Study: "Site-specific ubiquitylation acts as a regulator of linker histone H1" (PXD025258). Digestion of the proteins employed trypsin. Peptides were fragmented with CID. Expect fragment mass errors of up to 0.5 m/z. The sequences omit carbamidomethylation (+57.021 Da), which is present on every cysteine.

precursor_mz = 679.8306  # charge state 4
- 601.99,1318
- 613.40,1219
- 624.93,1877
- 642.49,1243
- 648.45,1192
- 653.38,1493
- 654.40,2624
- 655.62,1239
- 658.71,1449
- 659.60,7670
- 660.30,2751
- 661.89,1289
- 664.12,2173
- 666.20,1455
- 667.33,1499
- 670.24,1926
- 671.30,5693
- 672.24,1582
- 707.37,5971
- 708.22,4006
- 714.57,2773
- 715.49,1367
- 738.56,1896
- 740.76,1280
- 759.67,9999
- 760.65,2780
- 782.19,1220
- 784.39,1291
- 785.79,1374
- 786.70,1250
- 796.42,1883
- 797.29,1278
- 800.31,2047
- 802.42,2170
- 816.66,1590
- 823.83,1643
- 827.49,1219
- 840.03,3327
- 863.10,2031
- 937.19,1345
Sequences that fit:
1. QALQGVTFHMQPGEM(ox)AFLTGHSGAGK [70%]
2. QALQGVTFHM(ox)QPGEMAFLTGHSGAGK [15%]
The peaks do not settle the modification site.
Precursor neutral mass: 2715.293 Da
Labelled peaks (top candidate):
m/z 613.40: y(7)
m/z 707.37: y(20)+++
m/z 738.56: y(15)++
m/z 759.67: y(22)+++
m/z 802.42: y(16)++ or y(23)+++
m/z 827.49: y(9) or b(8)-H2O
m/z 840.03: y(24)+++